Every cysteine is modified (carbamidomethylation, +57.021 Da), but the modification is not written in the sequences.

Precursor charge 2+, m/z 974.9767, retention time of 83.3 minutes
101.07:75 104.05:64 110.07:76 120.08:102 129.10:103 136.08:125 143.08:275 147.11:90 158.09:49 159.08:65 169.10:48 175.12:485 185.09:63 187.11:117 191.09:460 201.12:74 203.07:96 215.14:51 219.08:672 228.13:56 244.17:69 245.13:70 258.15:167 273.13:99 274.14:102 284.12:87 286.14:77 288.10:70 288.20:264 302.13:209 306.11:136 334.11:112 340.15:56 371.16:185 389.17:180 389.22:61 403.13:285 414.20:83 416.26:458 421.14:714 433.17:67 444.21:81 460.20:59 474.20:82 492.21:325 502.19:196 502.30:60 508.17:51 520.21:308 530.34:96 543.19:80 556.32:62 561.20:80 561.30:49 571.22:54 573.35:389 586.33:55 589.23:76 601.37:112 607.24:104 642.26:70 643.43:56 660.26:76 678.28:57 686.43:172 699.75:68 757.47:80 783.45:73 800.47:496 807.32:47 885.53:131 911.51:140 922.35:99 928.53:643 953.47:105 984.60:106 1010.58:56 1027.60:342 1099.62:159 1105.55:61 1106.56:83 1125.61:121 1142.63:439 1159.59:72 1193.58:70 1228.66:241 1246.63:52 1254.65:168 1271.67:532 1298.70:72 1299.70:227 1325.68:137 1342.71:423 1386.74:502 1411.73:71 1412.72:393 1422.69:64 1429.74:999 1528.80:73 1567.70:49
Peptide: SMSDVSAEDVQNLR[+0.9840]QLR
Probability correct: 0.99
Could also be: none found
Modified residues: citrullination on R14
Elemental formula: C78H133N25O31S
Calculated monoisotopic mass: 1947.9320 Da
Bond coverage: 15 of 16
Protein: LIM domain only protein 7 (LMO7, Q8WWI1)
Protein positions: 704-720
Measured neutral mass: 1947.939 Da
Residues whose order the peaks leave open: S1-M2
Matched peaks: 175.12 is y1; 288.20 is y2; 416.26 is y3; 573.35 is y4; 686.43 is y5; 800.47 is y6; 928.53 is y7; 1027.60 is y8; 1142.63 is y9; 1271.67 is y10; 1342.71 is y11; 1429.74 is y12; 1528.80 is y13; 219.08 is b2; 306.11 is b3; 421.14 is b4; 520.21 is b5; 607.24 is b6; 678.28 is b7; 807.32 is b8; 922.35 is b9; 158.09 is y1-NH3; 556.32 is y4-NH3; 783.45 is y6-NH3; 911.51 is y7-NH3; 1010.58 is y8-NH3; 1125.61 is y9-NH3; 1254.65 is y10-NH3; 1325.68 is y11-NH3; 1411.73 is y12-H2O; 1412.72 is y12-NH3; 288.10 is b3-H2O; 403.13 is b4-H2O; 502.19 is b5-H2O; 589.23 is b6-H2O; 660.26 is b7-H2O; 191.09 is a2; 492.21 is a5; 159.08 is internal SA; 169.10 is internal VS-H2O; 187.11 is internal VS; 203.07 is internal SD; 228.13 is internal VQ; 258.15 is internal VSA; 284.12 is internal SDV-H2O; 302.13 is internal SDV; 334.11 is internal MSD; 389.17 is internal SDVS; 433.17 is internal MSDV; 101.07 is immonium Q; 104.05 is immonium M

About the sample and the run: The sample derives from Homo sapiens. Sample conditions: material: saliva; clinical group: healthy; fraction: 3. Proteolysis: trypsin. Peptide fragmentation: HCD.